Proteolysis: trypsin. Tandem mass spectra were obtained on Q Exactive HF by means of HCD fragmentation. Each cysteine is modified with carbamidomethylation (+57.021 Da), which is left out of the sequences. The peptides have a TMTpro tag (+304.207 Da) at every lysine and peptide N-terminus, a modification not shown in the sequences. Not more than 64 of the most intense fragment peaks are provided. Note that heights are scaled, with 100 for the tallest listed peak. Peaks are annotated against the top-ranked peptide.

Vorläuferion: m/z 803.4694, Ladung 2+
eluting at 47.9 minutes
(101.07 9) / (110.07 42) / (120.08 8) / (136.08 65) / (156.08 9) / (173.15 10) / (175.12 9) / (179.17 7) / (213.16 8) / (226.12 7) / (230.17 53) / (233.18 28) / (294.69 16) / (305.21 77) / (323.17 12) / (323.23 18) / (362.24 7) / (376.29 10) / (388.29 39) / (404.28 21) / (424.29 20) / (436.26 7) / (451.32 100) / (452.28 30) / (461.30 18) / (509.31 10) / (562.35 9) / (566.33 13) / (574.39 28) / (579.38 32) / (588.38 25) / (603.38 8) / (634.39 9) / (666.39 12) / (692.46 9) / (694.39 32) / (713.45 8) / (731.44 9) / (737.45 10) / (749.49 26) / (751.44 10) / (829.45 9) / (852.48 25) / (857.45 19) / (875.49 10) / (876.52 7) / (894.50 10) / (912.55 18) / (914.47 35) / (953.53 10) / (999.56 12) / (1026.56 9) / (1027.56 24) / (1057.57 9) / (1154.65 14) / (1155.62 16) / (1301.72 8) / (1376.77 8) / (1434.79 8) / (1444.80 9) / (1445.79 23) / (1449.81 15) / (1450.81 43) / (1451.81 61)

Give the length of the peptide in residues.
Number of residues: 9.

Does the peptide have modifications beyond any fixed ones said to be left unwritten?
No, none to report.

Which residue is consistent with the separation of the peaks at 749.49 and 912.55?
Subtraction gives 163.06, which matches the residue mass of tyrosine (Y) (163.06).

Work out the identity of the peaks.
y1+ +K 451.32, y2+ +Q 579.38, y3+ +I 692.46, y4+ +G 749.49, y5+ +Y 912.55, y8+ +GGQ 1154.65, b1+ +F 452.28, b2+ +G 509.31, b3+ +G 566.33, b4+ +Q 694.39, b5+ +Y 857.45, b6+ +G 914.47, b7+ +I 1027.56, b8+ +Q 1155.62, y2-NH3+ 562.35, a1+ 424.29, a4+ 666.39, a5+ 829.45, a7+ 999.56, imm. Q 101.07, imm. F 120.08, imm. Y 136.08, whole tag 305.21

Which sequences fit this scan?
FGGQYGIQK
Estimated probability: 99%

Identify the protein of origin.
Hematopoietic lineage cell-specific protein (HCLS1, P14317), residues 194 to 202.

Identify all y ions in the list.
y1, y2, y3, y4, y5 and y8.

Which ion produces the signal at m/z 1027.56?
m/z 1027.56 is assigned as b7+, that is, the first 7 residues (FGGQYGI), charge 1+.

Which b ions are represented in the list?
b1, b2, b3, b4, b5, b6, b7 and b8.